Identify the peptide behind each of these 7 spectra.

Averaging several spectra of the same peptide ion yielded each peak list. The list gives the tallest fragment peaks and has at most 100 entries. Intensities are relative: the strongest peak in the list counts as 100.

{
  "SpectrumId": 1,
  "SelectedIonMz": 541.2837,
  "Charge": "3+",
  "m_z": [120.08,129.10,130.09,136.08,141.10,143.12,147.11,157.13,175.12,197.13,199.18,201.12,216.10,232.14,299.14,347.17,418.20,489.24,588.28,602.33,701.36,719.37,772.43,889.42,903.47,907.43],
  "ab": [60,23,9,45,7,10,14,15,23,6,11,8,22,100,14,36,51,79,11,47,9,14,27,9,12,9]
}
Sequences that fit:
- SQTAFALMGLLAAN(+0.98)GR (very strong, 99%)
Mods: deamidation on N14; Formula: C70H116N20O22S; Calculated monoisotopic mass: 1620.8294 Da; Explained intensity: 78%; From protein: Oligopeptide transport ATP-binding protein OppD (oppD, P76027)
Peaks accounted for:
175.12 → y1
232.14 → y2
347.17 → y3
418.20 → y4
489.24 → y5
602.33 → y6
772.43 → y8
903.47 → y9
216.10 → b2
719.37 → b7
907.43 → b9
299.14 → b3-H2O
588.28 → b6-H2O
701.36 → b7-H2O
889.42 → b9-H2O
120.08 → imm F

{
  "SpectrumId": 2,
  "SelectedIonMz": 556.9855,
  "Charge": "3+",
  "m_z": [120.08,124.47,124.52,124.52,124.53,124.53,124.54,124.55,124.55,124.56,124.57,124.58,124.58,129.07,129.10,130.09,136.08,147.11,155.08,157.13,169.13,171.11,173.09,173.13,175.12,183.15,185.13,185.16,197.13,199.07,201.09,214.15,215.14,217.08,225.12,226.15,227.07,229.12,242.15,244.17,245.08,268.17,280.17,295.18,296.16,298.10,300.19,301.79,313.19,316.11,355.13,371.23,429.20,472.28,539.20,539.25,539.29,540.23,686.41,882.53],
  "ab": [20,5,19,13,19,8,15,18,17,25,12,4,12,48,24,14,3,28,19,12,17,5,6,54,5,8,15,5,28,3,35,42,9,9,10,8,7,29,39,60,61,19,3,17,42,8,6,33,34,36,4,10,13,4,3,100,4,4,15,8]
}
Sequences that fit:
- SLVALSDTPVTILDPK (strong, 90%)
Mods: none; Formula: C75H129N17O25; Calculated monoisotopic mass: 1667.9346 Da; Explained intensity: 20%; From protein: 3-phosphoshikimate 1-carboxyvinyltransferase (aroA, P0A6D3)
Peaks accounted for:
147.11 → y1
244.17 → y2
472.28 → y4
686.41 → y6
882.53 → y8
300.19 → b3
371.23 → b4
129.10 → y1-H2O
130.09 → y1-NH3
226.15 → y2-H2O
173.13 → a2

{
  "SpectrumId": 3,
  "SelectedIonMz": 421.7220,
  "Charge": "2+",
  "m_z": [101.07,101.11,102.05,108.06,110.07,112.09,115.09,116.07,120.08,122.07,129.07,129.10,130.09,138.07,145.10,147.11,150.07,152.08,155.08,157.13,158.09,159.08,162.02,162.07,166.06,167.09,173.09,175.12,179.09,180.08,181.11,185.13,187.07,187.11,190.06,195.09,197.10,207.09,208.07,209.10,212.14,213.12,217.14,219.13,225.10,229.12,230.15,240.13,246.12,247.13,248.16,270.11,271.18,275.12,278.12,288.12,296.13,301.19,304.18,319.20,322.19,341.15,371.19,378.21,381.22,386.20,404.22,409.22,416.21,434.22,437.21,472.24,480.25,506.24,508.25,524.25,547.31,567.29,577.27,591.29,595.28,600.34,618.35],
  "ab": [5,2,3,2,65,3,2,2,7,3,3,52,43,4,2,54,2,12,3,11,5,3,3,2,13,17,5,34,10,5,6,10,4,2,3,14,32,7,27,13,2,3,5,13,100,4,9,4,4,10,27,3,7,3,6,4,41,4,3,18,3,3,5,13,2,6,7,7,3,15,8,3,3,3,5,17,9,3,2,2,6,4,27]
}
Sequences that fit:
- SHALN(+0.98)ATK (very strong, 99%)
Mods: deamidation on N5; Formula: C35H59N11O13; Calculated monoisotopic mass: 841.4294 Da; Explained intensity: 71%; From protein: Large ribosomal subunit protein bL28 (rpmB, P0A7M2)
Peaks accounted for:
147.11 → y1
248.16 → y2
319.20 → y3
434.22 → y4
547.31 → y5
618.35 → y6
378.21 → y7²⁺
225.10 → b2
296.13 → b3
409.22 → b4
524.25 → b5
595.28 → b6
129.10 → y1-H2O
130.09 → y1-NH3
230.15 → y2-H2O
301.19 → y3-H2O
416.21 → y4-H2O
209.10 → y4-NH3²⁺
600.34 → y6-H2O
207.09 → b2-H2O
278.12 → b3-H2O
506.24 → b5-H2O
577.27 → b6-H2O
197.10 → a2
381.22 → a4
567.29 → a6
145.10 → int AT-CO
155.08 → int AT-H2O
157.13 → int AL-CO
159.08 → int N(+0.98)A-CO
173.09 → int AT
185.13 → int AL
187.07 → int N(+0.98)A
229.12 → int LN(+0.98)
270.11 → int N(+0.98)AT-H2O
288.12 → int N(+0.98)AT
322.19 → int HAL
371.19 → int ALN(+0.98)A
437.21 → int HALN(+0.98)
101.11 → imm K
110.07 → imm H

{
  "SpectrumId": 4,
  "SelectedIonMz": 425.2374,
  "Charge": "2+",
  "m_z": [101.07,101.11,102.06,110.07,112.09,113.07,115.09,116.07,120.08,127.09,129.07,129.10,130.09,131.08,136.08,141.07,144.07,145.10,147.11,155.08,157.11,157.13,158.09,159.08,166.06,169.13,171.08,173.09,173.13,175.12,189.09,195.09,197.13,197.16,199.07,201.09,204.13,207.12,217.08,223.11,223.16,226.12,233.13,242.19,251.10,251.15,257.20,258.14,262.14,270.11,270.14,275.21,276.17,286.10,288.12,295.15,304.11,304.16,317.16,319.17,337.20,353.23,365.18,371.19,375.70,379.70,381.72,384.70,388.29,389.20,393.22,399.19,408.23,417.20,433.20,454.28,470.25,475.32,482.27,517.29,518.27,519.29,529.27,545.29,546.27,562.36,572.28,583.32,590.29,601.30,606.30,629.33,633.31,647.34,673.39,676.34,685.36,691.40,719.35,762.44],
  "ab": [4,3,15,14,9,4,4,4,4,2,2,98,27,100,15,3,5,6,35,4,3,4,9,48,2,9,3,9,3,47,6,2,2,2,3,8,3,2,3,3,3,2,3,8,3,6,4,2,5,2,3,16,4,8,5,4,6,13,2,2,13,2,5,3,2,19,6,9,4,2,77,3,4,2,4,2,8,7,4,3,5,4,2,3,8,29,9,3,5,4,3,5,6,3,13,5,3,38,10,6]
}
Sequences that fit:
- SAESSLKK (very strong, 99%)
Mods: none; Formula: C35H64N10O14; Calculated monoisotopic mass: 848.4603 Da; Explained intensity: 50%; From protein: 2,3-bisphosphoglycerate-independent phosphoglycerate mutase (gpmI, P37689)
Peaks accounted for:
147.11 → y1
275.21 → y2
388.29 → y3
475.32 → y4
562.36 → y5
691.40 → y6
762.44 → y7
381.72 → y7²⁺
159.08 → b2
288.12 → b3
129.10 → y1-H2O
130.09 → y1-NH3
257.20 → y2-H2O
673.39 → y6-H2O
337.20 → y6-H2O²⁺
141.07 → b2-H2O
270.11 → b3-H2O
131.08 → a2
286.10 → int ESS-H2O
304.11 → int ESS
417.20 → int ESSL
101.11 → imm K
102.06 → imm E

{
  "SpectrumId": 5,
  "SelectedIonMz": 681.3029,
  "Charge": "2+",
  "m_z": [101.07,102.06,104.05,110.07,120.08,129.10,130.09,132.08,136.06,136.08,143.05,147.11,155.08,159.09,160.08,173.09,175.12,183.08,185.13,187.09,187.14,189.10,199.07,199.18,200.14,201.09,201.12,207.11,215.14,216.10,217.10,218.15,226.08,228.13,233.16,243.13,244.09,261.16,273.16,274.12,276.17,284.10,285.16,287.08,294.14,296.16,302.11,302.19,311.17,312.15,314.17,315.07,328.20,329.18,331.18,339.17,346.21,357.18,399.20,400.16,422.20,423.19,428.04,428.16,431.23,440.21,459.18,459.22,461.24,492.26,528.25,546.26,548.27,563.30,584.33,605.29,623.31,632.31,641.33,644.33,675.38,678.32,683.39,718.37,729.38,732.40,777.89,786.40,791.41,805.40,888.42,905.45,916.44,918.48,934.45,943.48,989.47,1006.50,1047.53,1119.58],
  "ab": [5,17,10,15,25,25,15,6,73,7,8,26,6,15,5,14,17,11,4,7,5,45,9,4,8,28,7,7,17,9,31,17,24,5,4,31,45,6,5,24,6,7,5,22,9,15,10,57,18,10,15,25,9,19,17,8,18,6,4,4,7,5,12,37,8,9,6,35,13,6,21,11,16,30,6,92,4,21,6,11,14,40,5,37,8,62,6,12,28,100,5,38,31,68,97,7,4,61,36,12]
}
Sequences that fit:
- S(+79.97)FLESLGSDQAK (very strong, 99%)
Mods: phosphorylation on S1; Formula: C55H89N14O24P; Calculated monoisotopic mass: 1360.5912 Da; Explained intensity: 41%; From protein: Chaperone protein HtpG (htpG, P0A6Z3)
Peaks accounted for:
147.11 → y1
218.15 → y2
346.21 → y3
461.24 → y4
548.27 → y5
605.29 → y6
718.37 → y7
805.40 → y8
934.45 → y9
1047.53 → y10
315.07 → b2
428.16 → b3
129.10 → y1-H2O
130.09 → y1-NH3
200.14 → y2-H2O
201.12 → y2-NH3
328.20 → y3-H2O
329.18 → y3-NH3
294.14 → y6-H2O²⁺
916.44 → y9-H2O
217.10 → b2-H3PO4
459.22 → b4-H3PO4
546.26 → b5-H3PO4
287.08 → a2
400.16 → a3
632.31 → prec-H3PO4²⁺
101.07 → imm Q
102.06 → imm E
120.08 → imm F

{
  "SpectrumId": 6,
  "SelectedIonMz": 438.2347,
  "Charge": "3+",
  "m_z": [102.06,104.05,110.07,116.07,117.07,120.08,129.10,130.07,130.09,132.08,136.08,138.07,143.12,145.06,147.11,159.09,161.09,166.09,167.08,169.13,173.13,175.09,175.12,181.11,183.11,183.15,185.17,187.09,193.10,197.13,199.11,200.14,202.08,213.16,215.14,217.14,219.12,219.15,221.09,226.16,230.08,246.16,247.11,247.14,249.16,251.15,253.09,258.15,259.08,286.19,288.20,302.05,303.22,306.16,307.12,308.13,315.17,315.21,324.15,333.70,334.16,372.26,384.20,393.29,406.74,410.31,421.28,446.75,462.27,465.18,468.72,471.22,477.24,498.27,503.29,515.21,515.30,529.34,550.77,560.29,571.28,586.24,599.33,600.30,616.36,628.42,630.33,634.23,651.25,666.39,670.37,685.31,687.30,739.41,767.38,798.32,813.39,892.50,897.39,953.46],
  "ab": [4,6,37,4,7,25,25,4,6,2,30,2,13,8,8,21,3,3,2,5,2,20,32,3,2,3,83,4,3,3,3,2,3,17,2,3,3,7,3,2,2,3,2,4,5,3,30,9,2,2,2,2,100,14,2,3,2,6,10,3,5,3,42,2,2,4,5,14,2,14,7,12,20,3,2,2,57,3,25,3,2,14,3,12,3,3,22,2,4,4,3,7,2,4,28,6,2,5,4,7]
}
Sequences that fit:
- SGYLPEHTLPAK (strong, 90%)
Mods: none; Formula: C60H93N15O18; Calculated monoisotopic mass: 1311.6823 Da; Explained intensity: 17%; From protein: Glycerophosphodiester phosphodiesterase, periplasmic (glpQ, P09394)
Peaks accounted for:
147.11 → y1
315.21 → y3
529.34 → y5
666.39 → y6
333.70 → y6²⁺
892.50 → y8
446.75 → y8²⁺
503.29 → y9²⁺
145.06 → b2
308.13 → b3
129.10 → y1-H2O
130.09 → y1-NH3
200.14 → y2-H2O
117.07 → a2
102.06 → imm E
110.07 → imm H
136.08 → imm Y

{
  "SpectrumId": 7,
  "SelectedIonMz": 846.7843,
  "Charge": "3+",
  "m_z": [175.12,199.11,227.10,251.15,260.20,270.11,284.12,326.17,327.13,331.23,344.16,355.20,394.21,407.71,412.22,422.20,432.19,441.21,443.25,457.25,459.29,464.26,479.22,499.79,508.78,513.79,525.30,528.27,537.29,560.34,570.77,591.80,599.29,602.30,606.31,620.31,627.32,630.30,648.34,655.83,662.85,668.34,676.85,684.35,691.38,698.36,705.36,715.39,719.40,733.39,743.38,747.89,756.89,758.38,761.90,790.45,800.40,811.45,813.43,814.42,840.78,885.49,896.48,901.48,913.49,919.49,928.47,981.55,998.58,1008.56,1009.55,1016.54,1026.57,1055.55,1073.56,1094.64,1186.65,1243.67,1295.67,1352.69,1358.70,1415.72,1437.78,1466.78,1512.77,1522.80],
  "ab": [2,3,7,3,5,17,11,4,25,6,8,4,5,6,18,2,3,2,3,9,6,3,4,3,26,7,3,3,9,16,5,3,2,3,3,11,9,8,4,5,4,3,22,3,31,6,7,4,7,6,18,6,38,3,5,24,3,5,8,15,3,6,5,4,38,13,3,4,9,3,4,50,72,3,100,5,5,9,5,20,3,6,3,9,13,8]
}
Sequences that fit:
- SKNYHIAVLPGDGIGPEVMTQALK (very strong, 99%)
Mods: none; Formula: C113H184N30O34S; Calculated monoisotopic mass: 2537.3312 Da; Explained intensity: 81%; From protein: 3-isopropylmalate dehydrogenase (leuB, P30125)
Peaks accounted for:
260.20 → y2
331.23 → y3
459.29 → y4
560.34 → y5
691.38 → y6
790.45 → y7
919.49 → y8
1016.54 → y9
508.78 → y9²⁺
1073.56 → y10
537.29 → y10²⁺
1186.65 → y11
1243.67 → y12
1358.70 → y13
1415.72 → y14
1512.77 → y15
756.89 → y15²⁺
813.43 → y16²⁺
630.30 → b5
743.38 → b6
814.42 → b7
407.71 → b7²⁺
913.49 → b8
457.25 → b8²⁺
1026.57 → b9
513.79 → b9²⁺
1295.67 → b12
648.34 → b12²⁺
1352.69 → b13
676.85 → b13²⁺
733.39 → b14²⁺
1522.80 → b15
761.90 → b15²⁺
901.48 → y8-H2O
1055.55 → y10-H2O
747.89 → y15-H2O²⁺
199.11 → b2-NH3
1008.56 → b9-H2O
1009.55 → b9-NH3
668.34 → b13-NH3²⁺
602.30 → a5
715.39 → a6
885.49 → a8
998.58 → a9
840.78 → prec-H2O³⁺
227.10 → int PE
251.15 → int HI
270.11 → int PGD
284.12 → int GPE
326.17 → int PEV
327.13 → int PGDG
432.19 → int MTQA

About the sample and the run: Species sampled: Escherichia coli. Fragmentation by HCD.